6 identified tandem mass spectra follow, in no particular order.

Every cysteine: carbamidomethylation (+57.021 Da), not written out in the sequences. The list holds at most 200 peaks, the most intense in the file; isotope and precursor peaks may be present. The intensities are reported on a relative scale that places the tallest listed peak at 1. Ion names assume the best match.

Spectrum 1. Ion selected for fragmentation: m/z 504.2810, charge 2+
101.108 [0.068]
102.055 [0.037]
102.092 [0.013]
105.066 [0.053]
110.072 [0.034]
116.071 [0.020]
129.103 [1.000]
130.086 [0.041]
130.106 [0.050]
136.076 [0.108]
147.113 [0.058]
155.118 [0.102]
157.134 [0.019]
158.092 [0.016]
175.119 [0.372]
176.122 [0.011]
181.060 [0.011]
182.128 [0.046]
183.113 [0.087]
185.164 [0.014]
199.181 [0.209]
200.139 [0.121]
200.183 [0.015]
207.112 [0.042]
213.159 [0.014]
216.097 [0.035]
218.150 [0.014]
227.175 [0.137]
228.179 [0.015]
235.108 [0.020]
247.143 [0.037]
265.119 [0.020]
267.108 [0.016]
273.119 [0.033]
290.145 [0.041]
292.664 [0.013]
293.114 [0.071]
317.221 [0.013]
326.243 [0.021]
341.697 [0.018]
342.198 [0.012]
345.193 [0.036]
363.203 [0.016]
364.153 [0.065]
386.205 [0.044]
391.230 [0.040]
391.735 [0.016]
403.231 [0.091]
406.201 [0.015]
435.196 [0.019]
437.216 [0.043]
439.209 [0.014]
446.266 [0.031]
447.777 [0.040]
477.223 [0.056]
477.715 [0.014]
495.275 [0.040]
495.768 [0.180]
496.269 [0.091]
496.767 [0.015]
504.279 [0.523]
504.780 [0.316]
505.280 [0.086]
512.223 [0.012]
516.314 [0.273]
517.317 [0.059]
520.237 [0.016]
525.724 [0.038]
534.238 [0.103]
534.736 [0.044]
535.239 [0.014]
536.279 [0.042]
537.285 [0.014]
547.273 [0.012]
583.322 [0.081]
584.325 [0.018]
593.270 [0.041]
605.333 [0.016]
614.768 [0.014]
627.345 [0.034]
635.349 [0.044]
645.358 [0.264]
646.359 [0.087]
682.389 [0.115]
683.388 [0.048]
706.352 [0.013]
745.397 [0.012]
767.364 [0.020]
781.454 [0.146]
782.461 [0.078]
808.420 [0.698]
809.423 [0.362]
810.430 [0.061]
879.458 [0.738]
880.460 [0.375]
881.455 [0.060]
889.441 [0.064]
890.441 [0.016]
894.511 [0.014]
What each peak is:
- y1 +R, 175.119
- y2 +N[Deamidated], 290.145
- y3 +I, 403.231
- y5 +IE, 645.358
- y6 +Y, 808.420
- y7 +A, 879.458
- b2 +KA, 200.139
- b3 +Y, 363.203
- b5 +IE, 605.333
- y1-NH3, 158.092
- y2-NH3, 273.119
- y3-NH3, 386.205
- y5-H2O, 627.345
- b2-H2O, 182.128
- b2-NH3, 183.113
- b3-H2O, 345.193
- a1, 101.108
- precursor-H2O^2+, 495.275
- precursor-NH3^2+, 495.768
- precursor^2+, 504.279
- int(AY-CO), 207.112
- int(AY), 235.108
- int(YIE), 406.201
- imm(E), 102.055
- imm(Y), 136.076
- y1 13C, 176.122
- precursor-NH3^2+ 13C, 496.269
- precursor-NH3^2+ 13C2, 496.767
- precursor^2+ 13C, 504.780
- precursor^2+ 13C2, 505.280
- y5 13C, 646.359
- y6 13C, 809.423
- y6 13C2, 810.430
- y7 13C, 880.460
Top hit: KAYIEIN[Deamidated]R
Confidence in the match: fairly confident, 95%
Modifications: deamidation on N7

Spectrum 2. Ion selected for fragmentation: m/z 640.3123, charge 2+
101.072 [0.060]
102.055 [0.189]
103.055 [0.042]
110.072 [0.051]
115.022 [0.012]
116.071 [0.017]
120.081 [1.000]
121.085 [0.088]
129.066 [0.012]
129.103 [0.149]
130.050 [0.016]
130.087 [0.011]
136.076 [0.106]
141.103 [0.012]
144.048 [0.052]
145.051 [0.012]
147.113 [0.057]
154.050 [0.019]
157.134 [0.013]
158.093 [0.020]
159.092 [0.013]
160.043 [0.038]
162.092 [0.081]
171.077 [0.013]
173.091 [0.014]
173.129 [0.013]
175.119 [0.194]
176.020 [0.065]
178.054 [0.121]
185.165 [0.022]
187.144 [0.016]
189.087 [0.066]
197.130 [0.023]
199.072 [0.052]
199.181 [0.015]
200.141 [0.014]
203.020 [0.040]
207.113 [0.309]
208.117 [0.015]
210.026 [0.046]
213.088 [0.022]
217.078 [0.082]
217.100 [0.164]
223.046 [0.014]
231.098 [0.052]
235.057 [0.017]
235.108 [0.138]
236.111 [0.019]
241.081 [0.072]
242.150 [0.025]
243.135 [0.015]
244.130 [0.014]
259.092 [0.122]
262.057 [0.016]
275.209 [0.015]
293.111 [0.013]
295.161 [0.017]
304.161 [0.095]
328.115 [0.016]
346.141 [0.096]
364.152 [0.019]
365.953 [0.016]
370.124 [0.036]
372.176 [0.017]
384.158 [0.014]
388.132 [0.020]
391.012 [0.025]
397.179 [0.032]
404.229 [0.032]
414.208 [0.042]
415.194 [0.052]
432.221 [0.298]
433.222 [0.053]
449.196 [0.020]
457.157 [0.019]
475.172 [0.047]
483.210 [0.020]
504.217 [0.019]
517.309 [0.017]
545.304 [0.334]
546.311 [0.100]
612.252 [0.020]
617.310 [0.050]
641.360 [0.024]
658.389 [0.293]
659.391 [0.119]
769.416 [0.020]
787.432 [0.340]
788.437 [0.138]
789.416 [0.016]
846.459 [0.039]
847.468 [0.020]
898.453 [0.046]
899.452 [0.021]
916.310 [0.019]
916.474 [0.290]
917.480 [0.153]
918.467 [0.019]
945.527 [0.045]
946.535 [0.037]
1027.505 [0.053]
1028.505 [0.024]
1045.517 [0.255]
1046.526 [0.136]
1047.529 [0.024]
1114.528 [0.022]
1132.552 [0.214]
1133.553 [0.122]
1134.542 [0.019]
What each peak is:
- y1 +R, 175.119
- y4 +E[Methyl]QV, 545.304
- y5 +L, 658.389
- y6 +E, 787.432
- y7 +E, 916.474
- y8 +E, 1045.517
- b2 +YA, 235.108
- b3 +E, 364.152
- y1-NH3, 158.093
- y6-H2O, 769.416
- y8-H2O, 1027.505
- b2-H2O, 217.100
- b3-H2O, 346.141
- a2, 207.113
- int(EEE-H2O), 370.124
- int(EEL), 372.176
- int(EEE), 388.132
- imm(Q), 101.072
- imm(E), 102.055
- imm(Y), 136.076
- a2 13C, 208.117
- b2 13C, 236.111
- y4 13C, 546.311
- y5 13C, 659.391
- y6 13C, 788.437
- y7 13C, 917.480
- y8-H2O 13C, 1028.505
- y8 13C, 1046.526
- y8 13C2, 1047.529
Top hit: YAEEELE[Methyl]QVR
Confidence in the match: fairly confident, 85%
Modifications: methylation on E7

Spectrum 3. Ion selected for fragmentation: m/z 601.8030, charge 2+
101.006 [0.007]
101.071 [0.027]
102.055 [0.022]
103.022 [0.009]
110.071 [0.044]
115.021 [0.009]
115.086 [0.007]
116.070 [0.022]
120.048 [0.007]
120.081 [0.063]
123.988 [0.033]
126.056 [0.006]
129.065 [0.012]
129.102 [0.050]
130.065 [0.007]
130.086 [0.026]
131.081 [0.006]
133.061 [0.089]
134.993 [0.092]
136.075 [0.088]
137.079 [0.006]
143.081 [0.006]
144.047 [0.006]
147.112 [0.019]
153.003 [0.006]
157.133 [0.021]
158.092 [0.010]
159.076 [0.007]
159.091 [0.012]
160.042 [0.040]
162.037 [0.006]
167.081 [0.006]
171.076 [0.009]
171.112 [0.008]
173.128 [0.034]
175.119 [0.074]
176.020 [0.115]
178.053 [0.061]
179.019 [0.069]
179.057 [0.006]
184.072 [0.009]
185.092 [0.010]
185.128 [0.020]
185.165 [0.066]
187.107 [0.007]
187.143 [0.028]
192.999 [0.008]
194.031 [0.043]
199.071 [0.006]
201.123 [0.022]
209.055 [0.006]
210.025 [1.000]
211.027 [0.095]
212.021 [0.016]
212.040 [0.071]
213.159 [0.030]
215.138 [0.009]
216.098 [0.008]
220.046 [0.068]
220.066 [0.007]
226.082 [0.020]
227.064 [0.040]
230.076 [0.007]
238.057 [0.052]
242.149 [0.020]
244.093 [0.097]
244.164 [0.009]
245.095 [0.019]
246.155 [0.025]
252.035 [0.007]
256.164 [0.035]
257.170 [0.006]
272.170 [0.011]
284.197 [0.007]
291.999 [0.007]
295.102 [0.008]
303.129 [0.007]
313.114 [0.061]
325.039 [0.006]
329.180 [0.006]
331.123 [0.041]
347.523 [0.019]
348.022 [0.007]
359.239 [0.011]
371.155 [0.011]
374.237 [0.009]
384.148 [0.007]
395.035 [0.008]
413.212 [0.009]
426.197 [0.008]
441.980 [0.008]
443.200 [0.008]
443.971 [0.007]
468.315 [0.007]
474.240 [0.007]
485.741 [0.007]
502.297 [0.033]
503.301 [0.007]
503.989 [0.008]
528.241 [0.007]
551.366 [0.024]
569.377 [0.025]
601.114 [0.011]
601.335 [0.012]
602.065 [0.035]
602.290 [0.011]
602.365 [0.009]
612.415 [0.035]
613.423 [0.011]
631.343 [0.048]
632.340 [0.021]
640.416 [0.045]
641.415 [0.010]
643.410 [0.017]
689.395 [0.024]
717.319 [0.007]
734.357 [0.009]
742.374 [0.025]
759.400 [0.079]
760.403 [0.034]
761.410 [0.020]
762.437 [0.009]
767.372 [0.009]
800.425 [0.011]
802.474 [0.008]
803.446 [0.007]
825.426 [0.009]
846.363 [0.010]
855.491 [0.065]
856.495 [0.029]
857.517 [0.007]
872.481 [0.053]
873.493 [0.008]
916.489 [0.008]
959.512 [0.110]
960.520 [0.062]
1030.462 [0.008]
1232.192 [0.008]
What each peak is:
- y1 +R, 175.119
- y2 +A, 246.155
- y3 +L, 359.239
- y4 +E[Methyl], 502.297
- y5 +E, 631.343
- y6 +Q, 759.400
- y7 +L, 872.481
- y8 +S, 959.512
- b2 +DQ, 244.093
- b3 +S, 331.123
- y1-NH3, 158.092
- y6-NH3, 742.374
- b2-H2O, 226.082
- b2-NH3, 227.064
- b3-H2O, 313.114
- b4-H2O, 426.197
- a2, 216.098
- a3, 303.129
- int(QSL), 329.180
- imm(Q), 101.071
- imm(E), 102.055
- b2 13C, 245.095
- y4 13C, 503.301
- y5 13C, 632.340
- y6 13C, 760.403
- y6 13C2, 761.410
- y8 13C, 960.520
Top hit: DQSLQEE[Methyl]LAR
Confidence in the match: fairly confident, 85%
Modifications: methylation on E7

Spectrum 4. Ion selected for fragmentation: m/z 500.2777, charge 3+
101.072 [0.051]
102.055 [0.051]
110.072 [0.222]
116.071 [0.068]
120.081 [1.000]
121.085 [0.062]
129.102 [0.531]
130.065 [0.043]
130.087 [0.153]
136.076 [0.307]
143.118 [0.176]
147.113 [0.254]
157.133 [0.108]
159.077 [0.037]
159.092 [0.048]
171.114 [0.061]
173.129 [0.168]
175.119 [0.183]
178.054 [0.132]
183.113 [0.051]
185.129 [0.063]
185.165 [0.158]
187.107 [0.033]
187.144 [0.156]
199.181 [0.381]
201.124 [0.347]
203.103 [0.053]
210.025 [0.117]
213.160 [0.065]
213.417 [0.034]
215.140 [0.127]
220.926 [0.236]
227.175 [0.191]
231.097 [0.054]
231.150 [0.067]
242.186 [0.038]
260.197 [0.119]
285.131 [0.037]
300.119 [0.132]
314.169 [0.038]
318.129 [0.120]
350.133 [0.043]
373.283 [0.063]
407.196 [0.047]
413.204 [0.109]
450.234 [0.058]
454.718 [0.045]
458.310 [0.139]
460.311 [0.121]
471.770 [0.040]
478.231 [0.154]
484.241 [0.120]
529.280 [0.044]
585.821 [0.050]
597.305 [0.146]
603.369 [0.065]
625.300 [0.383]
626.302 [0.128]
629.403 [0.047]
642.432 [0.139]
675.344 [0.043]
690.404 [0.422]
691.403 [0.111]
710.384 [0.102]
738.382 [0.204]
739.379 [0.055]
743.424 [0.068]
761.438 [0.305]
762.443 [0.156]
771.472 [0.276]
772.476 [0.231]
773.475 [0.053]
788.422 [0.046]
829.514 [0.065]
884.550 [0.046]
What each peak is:
- y1 +K, 147.113
- y2 +I, 260.197
- y3 +L, 373.283
- y3^2+, 187.144
- y4 +S, 460.311
- y5 +E[Methyl], 603.369
- y6 +S, 690.404
- y7 +A, 761.438
- b3 +KYD, 407.196
- b4 +A, 478.231
- b5 +F, 625.300
- b6 +L, 738.382
- y1-H2O, 129.102
- y1-NH3, 130.087
- y2-H2O, 242.186
- y7-H2O, 743.424
- a4, 450.234
- a5, 597.305
- a6, 710.384
- int(SE[Methyl]S-H2O), 300.119
- int(SE[Methyl]S), 318.129
- int(YDA), 350.133
- imm(F), 120.081
- imm(Y), 136.076
- imm(F) 13C, 121.085
- b5 13C, 626.302
- y6 13C, 691.403
- b6 13C, 739.379
- y7 13C, 762.443
Top hit: KYDAFLASE[Methyl]SLIK
Confidence in the match: fairly confident, 90%
Modifications: methylation on E9

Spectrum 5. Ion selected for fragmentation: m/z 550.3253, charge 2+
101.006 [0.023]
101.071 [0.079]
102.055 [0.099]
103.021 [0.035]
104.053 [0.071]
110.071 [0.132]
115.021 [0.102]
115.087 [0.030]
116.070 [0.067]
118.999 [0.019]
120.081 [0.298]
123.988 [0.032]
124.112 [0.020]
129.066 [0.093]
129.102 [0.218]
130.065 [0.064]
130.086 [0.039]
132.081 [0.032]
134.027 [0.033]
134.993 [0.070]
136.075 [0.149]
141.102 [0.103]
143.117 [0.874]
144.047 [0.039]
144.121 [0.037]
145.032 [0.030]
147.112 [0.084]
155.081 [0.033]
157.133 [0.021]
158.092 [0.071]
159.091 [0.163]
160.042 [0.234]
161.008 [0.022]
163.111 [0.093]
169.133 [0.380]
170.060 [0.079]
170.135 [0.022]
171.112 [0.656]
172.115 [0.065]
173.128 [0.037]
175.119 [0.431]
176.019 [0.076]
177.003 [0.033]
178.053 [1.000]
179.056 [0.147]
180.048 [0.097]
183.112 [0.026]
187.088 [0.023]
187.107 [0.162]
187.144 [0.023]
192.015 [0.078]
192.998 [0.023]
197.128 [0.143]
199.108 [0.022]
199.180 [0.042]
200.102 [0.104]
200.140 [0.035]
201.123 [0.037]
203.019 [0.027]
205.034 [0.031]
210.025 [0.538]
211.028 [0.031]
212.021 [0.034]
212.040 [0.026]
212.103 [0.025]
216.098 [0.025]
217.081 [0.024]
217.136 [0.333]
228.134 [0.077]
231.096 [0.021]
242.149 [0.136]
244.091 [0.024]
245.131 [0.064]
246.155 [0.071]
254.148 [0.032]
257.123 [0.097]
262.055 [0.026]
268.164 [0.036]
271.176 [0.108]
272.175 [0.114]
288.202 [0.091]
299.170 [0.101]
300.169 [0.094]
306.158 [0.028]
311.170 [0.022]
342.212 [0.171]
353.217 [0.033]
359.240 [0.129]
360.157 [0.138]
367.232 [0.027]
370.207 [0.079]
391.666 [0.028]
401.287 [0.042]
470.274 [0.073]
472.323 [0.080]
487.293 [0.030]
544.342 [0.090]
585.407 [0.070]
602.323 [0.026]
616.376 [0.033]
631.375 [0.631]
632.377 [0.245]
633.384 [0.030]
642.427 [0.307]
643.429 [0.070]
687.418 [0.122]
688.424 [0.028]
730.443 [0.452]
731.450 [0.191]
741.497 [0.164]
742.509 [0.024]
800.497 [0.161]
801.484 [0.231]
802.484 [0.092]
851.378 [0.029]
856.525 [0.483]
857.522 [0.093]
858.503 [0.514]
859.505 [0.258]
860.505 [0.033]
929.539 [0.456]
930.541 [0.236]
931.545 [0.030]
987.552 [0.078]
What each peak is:
- y1 +R, 175.119
- y2 +L, 288.202
- y3 +L, 401.287
- y4 +E[Methyl], 544.342
- y5 +S, 631.375
- y6 +V, 730.443
- y7 +A, 801.484
- y8 +G, 858.503
- y9 +A, 929.539
- b2 +GL, 171.112
- b3 +A, 242.149
- b4 +G, 299.170
- b5 +A, 370.207
- y1-NH3, 158.092
- y2-NH3, 271.176
- a2, 143.117
- a5, 342.212
- int(AGA), 200.102
- int(GAV), 228.134
- a2 13C, 144.121
- b2 13C, 172.115
- y5 13C, 632.377
- y5 13C2, 633.384
- y6 13C, 731.450
- y7 13C, 802.484
- y8 13C, 859.505
- y8 13C2, 860.505
- y9 13C, 930.541
- y9 13C2, 931.545
Top hit: GLAGAVSE[Methyl]LLR
Confidence in the match: fairly confident, 90%
Modifications: methylation on E8

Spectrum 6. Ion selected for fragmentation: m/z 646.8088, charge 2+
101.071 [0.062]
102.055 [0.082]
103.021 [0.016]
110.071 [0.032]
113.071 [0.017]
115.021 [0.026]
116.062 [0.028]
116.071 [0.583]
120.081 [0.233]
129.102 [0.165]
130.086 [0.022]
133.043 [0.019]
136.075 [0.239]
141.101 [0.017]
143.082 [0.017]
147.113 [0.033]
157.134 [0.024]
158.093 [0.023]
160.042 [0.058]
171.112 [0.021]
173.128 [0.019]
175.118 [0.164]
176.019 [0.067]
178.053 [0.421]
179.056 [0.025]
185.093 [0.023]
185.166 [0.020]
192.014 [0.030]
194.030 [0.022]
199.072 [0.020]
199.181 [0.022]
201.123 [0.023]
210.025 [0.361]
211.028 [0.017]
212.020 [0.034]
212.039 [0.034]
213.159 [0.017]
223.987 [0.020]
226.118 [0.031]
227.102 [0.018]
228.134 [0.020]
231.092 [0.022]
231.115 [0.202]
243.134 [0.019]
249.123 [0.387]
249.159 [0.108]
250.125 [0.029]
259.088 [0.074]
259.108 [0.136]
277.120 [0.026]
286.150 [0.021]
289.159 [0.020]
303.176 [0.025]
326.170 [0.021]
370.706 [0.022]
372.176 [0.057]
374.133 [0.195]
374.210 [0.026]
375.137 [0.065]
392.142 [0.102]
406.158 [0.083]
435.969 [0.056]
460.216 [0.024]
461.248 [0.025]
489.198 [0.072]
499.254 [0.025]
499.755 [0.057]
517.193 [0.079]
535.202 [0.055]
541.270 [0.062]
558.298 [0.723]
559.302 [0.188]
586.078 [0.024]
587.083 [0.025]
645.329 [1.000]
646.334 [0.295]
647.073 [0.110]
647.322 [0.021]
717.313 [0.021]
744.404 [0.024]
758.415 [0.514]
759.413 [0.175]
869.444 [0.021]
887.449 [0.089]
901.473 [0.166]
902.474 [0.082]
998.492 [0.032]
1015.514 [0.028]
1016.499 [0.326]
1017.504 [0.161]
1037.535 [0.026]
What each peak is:
- y1 +R, 175.118
- y2 +Q, 303.176
- y3 +A, 374.210
- y4 +S, 461.248
- y5 +P, 558.298
- y7 +LS, 758.415
- y8 +E[Methyl], 901.473
- y9 +D, 1016.499
- b2 +EF, 277.120
- b3 +D, 392.142
- b4 +E[Methyl], 535.202
- y1-NH3, 158.093
- y2-NH3, 286.150
- y5-NH3, 541.270
- y7-H2O^2+, 370.706
- y9-H2O, 998.492
- b2-H2O, 259.108
- b3-H2O, 374.133
- b4-H2O, 517.193
- b6-H2O, 717.313
- a1, 102.055
- a2, 249.123
- int(LS-CO), 173.128
- int(SP), 185.093
- int(LS), 201.123
- int(DE[Methyl]L), 372.176
- int(FDE[Methyl]), 406.158
- imm(Q), 101.071
- imm(F), 120.081
- a2 13C, 250.125
- b3-H2O 13C, 375.137
- y5 13C, 559.302
- y7 13C, 759.413
- y8 13C, 902.474
- y9 13C, 1017.504
Top hit: EFDE[Methyl]LSPSAQR
Confidence in the match: fairly confident, 85%
Modifications: methylation on E4

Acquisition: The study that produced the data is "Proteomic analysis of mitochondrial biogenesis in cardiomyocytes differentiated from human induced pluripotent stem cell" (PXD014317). The study's record names Homo sapiens and Mus musculus. Protease: trypsin. Acquisition was done on Q Exactive.